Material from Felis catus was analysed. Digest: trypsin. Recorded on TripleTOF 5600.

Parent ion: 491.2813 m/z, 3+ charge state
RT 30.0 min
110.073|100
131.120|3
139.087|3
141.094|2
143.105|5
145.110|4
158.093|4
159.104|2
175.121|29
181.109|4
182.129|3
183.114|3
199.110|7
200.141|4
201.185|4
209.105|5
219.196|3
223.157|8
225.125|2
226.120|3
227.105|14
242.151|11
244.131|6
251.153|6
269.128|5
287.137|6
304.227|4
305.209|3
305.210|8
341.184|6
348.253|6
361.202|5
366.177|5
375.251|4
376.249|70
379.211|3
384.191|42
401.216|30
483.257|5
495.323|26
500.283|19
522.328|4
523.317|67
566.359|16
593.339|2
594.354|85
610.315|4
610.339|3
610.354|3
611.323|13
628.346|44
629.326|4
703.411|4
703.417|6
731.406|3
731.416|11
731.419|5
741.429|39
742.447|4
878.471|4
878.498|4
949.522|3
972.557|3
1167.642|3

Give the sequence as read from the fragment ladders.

Precursor (3+) at m/z 491.2813: neutral mass 1470.822 Da.

With water plus a proton (19.018) as the starting point, the y ladder from the C-terminus reads:
y1 175.121: +156.103 = R
y3 401.216: +226.095 = a mass that would fit E + P
y4 500.283: +99.067 = V
y5 628.346: +128.063 = Q
y6 741.429: +113.083 = L/I
y7 878.471: +137.042 = H
y8 949.522: +71.051 = A
What is left from the last y ion to MH+: 522.31 = a mass that would fit A + F, after taking off the terminal +304.21

b series, read from the N-terminus, beginning at a proton (1.007):
b1 376.249: +375.242 = A with the terminal +304.21
b2 523.317: +147.068 = F
b3 594.354: +71.037 = A
b4 731.416: +137.062 = H
b6 972.557: +241.141 = a mass that would fit L/I + Q

These steps get as far as [iTRAQ8plex]-AFAHLQV{226.095}R, leaving the gaps open. Any L could be I.

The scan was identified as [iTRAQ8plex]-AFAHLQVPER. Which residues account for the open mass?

PE accounts for the 226.095 gap (calc. 226.095).
The peptide's calculated mass is 1470.825 Da.

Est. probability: 0.99
Identified fragments:
- imm H, 110.073
- b3, 594.354
- b1, 376.249
- b2, 523.317
- y5, 628.346
- y3-NH3, 384.191
- y6, 741.429
- y3, 401.216
- y1, 175.121
- a2, 495.323
- y4, 500.283
- a3, 566.359
- int PE, 227.105
- y5-NH3, 611.323
- b4, 731.416
- int LQ, 242.151
- int PE-CO, 199.110
- a1, 348.253
- y2-NH3, 287.137
- a4, 703.417
- y4-NH3, 483.257
- int AH, 209.105
- y7, 878.471
- y1-NH3, 158.093
- int AH-CO, 181.109
- b6, 972.557
- int HLQ, 379.211
- y8, 949.522
- y5-H2O, 610.339